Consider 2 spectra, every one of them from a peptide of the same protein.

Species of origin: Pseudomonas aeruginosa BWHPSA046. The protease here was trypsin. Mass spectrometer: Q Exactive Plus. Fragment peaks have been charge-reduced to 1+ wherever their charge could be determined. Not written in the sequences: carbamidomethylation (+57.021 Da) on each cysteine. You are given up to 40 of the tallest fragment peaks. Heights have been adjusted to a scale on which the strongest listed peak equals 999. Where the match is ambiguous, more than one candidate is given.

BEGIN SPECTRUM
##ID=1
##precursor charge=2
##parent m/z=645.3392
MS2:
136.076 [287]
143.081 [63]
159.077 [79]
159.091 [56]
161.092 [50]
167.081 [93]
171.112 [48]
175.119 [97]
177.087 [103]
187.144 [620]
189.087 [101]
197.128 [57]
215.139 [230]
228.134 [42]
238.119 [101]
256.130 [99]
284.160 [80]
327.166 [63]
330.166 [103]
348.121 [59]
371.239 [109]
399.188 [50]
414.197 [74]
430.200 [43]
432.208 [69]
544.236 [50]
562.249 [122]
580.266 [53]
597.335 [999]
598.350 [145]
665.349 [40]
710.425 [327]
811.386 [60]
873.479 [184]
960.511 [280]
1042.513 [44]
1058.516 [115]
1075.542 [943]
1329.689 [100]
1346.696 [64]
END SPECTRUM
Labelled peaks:
- 175.119: y1 +R
- 371.239: y3 +PV
- 597.335: y5 +PE
- 710.425: y6 +I
- 873.479: y7 +Y
- 960.511: y8 +S
- 1075.542: y9 +D
- 215.139: b2 +TL
- 330.166: b3 +D
- 580.266: b5 +SY
- 1058.516: y9-NH3
- 197.128: b2-H2O
- 399.188: b4-H2O
- 562.249: b5-H2O
- 187.144: a2
- 136.076: immonium Y
Proposed peptides: {"TLDSYIPEPVR": "secure"}

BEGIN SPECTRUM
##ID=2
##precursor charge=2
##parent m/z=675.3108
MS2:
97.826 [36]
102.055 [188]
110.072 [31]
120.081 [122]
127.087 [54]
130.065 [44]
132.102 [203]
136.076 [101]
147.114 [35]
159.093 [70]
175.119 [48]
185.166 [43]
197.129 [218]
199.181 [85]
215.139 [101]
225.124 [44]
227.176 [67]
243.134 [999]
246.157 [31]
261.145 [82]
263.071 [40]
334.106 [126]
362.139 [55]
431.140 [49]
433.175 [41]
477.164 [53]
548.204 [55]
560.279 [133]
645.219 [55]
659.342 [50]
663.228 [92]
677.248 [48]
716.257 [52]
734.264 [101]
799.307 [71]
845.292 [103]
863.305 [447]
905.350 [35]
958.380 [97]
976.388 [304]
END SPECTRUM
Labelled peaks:
- 132.102: y1 +L
- 261.145: y2 +E
- 334.106: b3 +ADM(ox)
- 433.175: b4 +V
- 548.204: b5 +D
- 663.228: b6 +D
- 734.264: b7 +A
- 863.305: b8 +E
- 976.388: b9 +L
- 243.134: y2-H2O
- 645.219: b6-H2O
- 716.257: b7-H2O
- 799.307: b8-CH4SO
- 845.292: b8-H2O
- 958.380: b9-H2O
- 199.181: internal LL-CO
- 227.176: internal LL
- 263.071: internal DM(ox)
- 362.139: internal DM(ox)V
- 431.140: internal DDAE
- 477.164: internal DM(ox)VD
- 102.055: immonium E
Proposed peptides: {"ADM(ox)VDDAELLEL": "secure"}

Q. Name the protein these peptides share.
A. Elongation factor Tu (tufA, P09591).

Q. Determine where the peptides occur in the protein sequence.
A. ADMVDDAELLEL (138-149), TLDSYIPEPVR (198-208).

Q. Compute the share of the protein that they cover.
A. The peptides cover 23 of the 397 residues, i.e. 6%.